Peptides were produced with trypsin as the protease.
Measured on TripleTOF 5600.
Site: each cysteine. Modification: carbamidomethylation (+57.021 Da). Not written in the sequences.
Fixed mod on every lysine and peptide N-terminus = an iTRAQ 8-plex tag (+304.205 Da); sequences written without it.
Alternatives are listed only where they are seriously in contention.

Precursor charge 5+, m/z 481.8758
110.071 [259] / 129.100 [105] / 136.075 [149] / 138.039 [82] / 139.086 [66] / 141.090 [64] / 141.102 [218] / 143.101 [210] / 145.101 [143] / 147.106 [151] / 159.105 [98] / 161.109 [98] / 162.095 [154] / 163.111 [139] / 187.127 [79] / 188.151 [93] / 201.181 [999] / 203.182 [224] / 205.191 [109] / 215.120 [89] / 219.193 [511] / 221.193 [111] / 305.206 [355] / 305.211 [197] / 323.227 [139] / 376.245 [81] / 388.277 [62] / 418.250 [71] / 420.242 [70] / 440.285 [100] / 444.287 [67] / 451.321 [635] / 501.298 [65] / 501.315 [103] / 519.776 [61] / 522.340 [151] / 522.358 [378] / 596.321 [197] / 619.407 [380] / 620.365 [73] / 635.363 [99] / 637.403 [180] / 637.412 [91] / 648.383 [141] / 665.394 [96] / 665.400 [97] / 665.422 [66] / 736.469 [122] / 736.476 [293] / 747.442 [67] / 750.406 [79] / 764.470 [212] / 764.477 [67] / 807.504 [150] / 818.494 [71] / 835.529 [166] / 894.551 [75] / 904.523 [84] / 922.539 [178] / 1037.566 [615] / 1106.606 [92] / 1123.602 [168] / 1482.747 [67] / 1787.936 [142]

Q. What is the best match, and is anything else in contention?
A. RGFVASN[Deamidated]SKDDPAK
Match confidence: 90%
Runners-up: RGFVASNSKDDPAK isolated at M+1 - 5%
Deamidation and a 13C precursor both add about 1 Da.

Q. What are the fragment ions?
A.
ion	m/z
cleaved tag	305.21
y1	451.32
y2	522.36
b11(3+)	596.32
y3	619.41
int. N[Deamidated]SK	635.36
a3	637.41
b3	665.40
a4	736.48
b4-17	747.44
b4	764.47
b6-18	904.52
b6	922.54
b7	1037.57